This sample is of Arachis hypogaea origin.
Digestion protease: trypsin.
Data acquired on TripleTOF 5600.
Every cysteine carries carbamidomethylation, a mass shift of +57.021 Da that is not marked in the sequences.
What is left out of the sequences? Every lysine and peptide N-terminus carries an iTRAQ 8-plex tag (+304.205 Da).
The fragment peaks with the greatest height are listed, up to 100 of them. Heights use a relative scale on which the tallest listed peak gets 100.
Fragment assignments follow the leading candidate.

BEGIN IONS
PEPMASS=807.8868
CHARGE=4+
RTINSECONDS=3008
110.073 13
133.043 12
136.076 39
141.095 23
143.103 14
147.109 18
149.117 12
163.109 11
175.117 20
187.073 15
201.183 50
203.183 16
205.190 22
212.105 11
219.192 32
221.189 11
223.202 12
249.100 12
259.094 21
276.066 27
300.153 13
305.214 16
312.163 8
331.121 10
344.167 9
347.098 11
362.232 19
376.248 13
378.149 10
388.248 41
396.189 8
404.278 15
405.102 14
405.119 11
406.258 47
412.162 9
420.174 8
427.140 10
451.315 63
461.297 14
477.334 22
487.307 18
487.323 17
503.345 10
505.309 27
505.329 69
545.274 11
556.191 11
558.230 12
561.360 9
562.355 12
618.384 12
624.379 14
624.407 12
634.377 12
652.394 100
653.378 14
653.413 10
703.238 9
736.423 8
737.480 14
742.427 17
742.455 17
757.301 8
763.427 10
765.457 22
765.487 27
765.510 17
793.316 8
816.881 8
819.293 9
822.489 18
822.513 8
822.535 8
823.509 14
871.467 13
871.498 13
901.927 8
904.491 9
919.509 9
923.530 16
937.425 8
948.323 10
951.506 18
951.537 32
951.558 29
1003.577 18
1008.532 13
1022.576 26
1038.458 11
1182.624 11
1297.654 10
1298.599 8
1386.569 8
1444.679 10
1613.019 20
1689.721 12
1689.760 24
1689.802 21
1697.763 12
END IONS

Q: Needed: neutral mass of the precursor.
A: 3227.518 Da, calculated as (m/z − 1.00728) × 4.

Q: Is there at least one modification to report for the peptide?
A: No.

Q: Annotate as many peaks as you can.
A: 451.32 (y1) | 742.43 (y3) | 871.50 (y4) | 1008.53 (y5) | 1444.68 (y8) | 816.88 (y10 2+) | 1689.76 (y11) | 901.93 (y12 2+) | 406.26 (b1) | 505.33 (b2) | 652.39 (b3) | 765.49 (b4) | 822.51 (b5) | 951.54 (b6) | 1022.58 (b7) | 1182.62 (b8) | 1297.65 (b9) | 561.36 (y2-H2O) | 562.36 (y2-NH3) | 487.32 (b2-H2O) | 634.38 (b3-H2O) | 477.33 (a2) | 624.41 (a3) | 737.48 (a4) | 300.15 (internal-LGE) | 347.10 (internal-ACD) | 427.14 (internal-CEH) | 558.23 (internal-HEYQ) | 110.07 (Imm-H) | 133.04 (Imm-C(cam)) | 136.08 (Imm-Y) | 305.21 (tag ion)

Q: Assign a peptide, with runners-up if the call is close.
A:
  TVFLGEACDELGGMFCEHEYQK (confidence 0.99)

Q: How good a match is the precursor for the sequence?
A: Theoretical m/z = 807.8870, thus error = -0.2 ppm.

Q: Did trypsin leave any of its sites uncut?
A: No, none.

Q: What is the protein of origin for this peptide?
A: Light-regulated protein (Ahy_A06g029487, A0A445CTC5), residues 115 to 136 (other genes whose proteins hold it: 1).

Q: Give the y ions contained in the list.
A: y1, y3, y4, y5, y8, y10, y11 and y12.